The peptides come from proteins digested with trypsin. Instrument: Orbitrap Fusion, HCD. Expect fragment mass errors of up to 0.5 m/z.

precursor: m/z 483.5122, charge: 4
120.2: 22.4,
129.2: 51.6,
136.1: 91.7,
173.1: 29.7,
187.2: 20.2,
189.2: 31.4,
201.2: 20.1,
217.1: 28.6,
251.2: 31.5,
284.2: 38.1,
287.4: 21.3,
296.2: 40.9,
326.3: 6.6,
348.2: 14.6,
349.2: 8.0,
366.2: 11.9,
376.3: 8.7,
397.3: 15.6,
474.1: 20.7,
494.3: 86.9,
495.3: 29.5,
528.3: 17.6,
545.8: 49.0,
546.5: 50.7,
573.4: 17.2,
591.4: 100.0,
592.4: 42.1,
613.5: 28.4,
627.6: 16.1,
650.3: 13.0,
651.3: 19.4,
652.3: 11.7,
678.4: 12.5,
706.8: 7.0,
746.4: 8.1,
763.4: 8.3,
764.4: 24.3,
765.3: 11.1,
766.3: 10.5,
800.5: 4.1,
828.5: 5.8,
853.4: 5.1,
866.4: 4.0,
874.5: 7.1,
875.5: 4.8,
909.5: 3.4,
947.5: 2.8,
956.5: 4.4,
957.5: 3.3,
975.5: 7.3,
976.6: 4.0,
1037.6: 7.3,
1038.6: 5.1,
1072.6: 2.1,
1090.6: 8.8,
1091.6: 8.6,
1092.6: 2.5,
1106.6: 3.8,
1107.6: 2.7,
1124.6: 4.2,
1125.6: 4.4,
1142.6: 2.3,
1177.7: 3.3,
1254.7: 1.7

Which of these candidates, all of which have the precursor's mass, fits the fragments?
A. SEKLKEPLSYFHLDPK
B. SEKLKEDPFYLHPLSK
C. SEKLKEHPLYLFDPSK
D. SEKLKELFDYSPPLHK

Candidate D.

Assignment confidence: high, 99%
Annotated peaks: F immonium 120.2 | y1-H2O 129.2 | Y immonium 136.1 | b3^2+ 173.1 | a2 189.2 | b2 217.1 | y2 284.2 | y5^2+ 296.2 | y3 397.3 | y4 494.3 | y4 isotope 495.3 | b9^2+ 545.8 | y5-H2O 573.4 | y5 591.4 | y5 isotope 592.4 | b10^2+ 627.6 | y6 678.4 | a7 800.5 | b7 828.5 | y8 956.5 | b8 975.5 | b8 isotope 976.6 | b9-H2O 1072.6 | b9 1090.6